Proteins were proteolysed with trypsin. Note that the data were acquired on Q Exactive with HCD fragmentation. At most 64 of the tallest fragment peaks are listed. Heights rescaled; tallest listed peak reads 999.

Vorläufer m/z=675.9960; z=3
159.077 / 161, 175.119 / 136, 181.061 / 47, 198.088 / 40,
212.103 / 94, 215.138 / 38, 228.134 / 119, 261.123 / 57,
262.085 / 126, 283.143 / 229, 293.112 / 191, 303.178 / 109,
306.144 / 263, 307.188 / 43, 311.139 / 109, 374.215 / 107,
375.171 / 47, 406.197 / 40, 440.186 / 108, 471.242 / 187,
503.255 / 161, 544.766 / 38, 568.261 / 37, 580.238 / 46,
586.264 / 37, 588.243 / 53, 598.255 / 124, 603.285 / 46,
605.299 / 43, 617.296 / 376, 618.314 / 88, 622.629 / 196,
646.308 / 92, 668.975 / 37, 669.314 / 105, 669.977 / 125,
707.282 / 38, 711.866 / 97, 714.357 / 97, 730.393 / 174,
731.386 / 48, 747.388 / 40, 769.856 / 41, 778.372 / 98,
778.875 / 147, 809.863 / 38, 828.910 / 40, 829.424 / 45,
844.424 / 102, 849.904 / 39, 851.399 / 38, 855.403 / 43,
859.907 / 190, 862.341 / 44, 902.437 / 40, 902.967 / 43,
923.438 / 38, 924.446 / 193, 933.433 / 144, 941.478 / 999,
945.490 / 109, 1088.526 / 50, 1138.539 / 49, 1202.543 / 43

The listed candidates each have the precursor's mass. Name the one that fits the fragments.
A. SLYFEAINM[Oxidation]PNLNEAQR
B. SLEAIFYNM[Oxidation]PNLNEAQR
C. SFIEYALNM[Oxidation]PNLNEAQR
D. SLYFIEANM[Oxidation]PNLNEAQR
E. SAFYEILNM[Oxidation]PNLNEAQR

Which one? E, SAFYEILNM[Oxidation]PNLNEAQR.

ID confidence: high
Annotation: [(175.12, "y1"), (303.18, "y2"), (374.22, "y3"), (503.26, "y4"), (617.30, "y5"), (730.39, "y6"), (844.42, "y7"), (941.48, "y8"), (471.24, "y8^2"), (1088.53, "y9"), (544.77, "y9^2"), (1202.54, "y10"), (159.08, "b2"), (306.14, "b3"), (598.26, "b5"), (924.45, "y8-17"), (580.24, "b5-18"), (212.10, "int. PN"), (228.13, "int. LN"), (262.09, "int. NM[Oxidation]"), (283.14, "int. FY-28"), (293.11, "int. YE"), (311.14, "int. FY"), (375.17, "int. LNM[Oxidation]"), (406.20, "int. YEI")]